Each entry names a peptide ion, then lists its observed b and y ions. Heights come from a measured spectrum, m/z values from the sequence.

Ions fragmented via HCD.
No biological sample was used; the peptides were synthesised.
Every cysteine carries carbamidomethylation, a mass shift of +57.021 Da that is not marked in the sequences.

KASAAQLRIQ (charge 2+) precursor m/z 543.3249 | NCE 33
147.076	100	y1+
200.139	11	b2+
260.160	23	y2+
287.171	3	b3+
358.208	3	b4+
413.748	14	b8++
416.262	8	y3+
429.246	3	b5+
470.290	18	b9++
529.346	7	y4+
557.304	1	b6+
657.404	10	y5+
670.388	3	b7+
728.441	13	y6+
799.478	8	y7+
826.489	10	b8+
886.510	34	y8+
957.548	38	y9+

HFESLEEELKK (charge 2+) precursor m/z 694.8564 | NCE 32
147.113	25	y1+
275.208	35	y2+
285.135	100	b2+
372.172	7	b6++
388.292	18	y3+
414.177	16	b3+
501.209	12	b4+
517.334	11	y4+
614.293	11	b5+
626.327	7	y10++
646.377	11	y5+
743.336	18	b6+
775.420	10	y6+
872.378	23	b7+
888.504	7	y7+
975.536	28	y8+
1001.421	53	b8+
1104.578	73	y9+
1114.505	32	b9+
1242.600	4	b10+
1251.647	54	y10+

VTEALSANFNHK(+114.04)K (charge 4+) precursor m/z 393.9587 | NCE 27
147.113	6	y1+
201.123	60	b2+
330.166	21	b3+
389.251	18	y2+
394.214	63	y5++
401.203	40	b4+
415.223	6	y10+++
451.236	48	y6++
458.237	17	y11+++
486.754	53	y7++
514.287	5	b5+
526.310	20	y3+
530.270	100	y8++
586.812	14	y9++
622.331	25	y10++
640.353	22	y4+
787.421	16	y5+
901.464	11	y6+
1059.533	5	y8+